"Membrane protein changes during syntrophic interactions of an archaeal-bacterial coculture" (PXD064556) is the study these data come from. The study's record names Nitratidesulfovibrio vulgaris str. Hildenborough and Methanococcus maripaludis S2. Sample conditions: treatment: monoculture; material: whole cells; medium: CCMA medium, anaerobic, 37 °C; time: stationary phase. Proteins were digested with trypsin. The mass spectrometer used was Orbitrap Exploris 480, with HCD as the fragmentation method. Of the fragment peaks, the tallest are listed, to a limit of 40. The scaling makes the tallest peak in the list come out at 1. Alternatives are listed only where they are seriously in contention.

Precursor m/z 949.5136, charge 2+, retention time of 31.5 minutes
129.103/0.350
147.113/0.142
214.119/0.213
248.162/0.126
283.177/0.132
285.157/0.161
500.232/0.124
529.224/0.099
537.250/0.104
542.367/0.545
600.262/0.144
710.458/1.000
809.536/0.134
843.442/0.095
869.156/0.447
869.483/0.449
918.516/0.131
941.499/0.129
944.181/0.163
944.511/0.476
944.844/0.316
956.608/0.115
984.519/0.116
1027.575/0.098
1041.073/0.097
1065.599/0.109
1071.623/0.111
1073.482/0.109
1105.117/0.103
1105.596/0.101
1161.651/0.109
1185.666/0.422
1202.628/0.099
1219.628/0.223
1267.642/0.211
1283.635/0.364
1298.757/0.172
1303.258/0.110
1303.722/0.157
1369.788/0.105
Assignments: 147.113 y1 | 542.367 y5 | 710.458 y7 | 1071.623 y10 | 1185.666 y11 | 1298.757 y12 | 1369.788 y13 | 214.119 b2 | 285.157 b3 | 529.224 b5 | 600.262 b6 | 129.103 y1-H2O | 283.177 int PGK
Top hit: VNAEDAINDFVPAPGKIK 0.99
Theoretical neutral mass: 1896.9945 Da | Precursor mass error: +9.5 ppm | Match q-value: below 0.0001 | Taxon: Methanococcus maripaludis | Order not fixed by the main ion series: V1-N2, E4-D5, D9-V11, P12-A13, P14-I17